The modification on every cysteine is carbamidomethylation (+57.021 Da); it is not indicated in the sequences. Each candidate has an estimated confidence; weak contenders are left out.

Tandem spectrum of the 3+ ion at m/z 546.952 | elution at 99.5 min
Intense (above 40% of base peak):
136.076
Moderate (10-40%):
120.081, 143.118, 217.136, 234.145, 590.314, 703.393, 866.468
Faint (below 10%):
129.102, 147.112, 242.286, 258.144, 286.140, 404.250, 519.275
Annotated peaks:
y1 +K: 147.112
y2 +S: 234.145
y4 +GL: 404.250
y5 +D: 519.275
y6 +A: 590.314
y7 +L: 703.393
y8 +Y: 866.468
y1-18: 129.102
a2: 217.136
int SVA: 258.144
int LGD: 286.140
imm Y: 136.076
Best hit: MLGDSVAVYLADGLSK 90%
Matched intensity: 83% | Bonds covered: 7 of 15 | Neutral mass: 1637.834 Da | Order not fixed by the main ion series: M1-V8, G13-L14

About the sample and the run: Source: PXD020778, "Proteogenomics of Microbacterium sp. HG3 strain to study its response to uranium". Taxonomy: Microbacterium sp. Recorded for this sample: strain: HG3. Proteolytic enzyme: trypsin. The instrument was Q Exactive HF.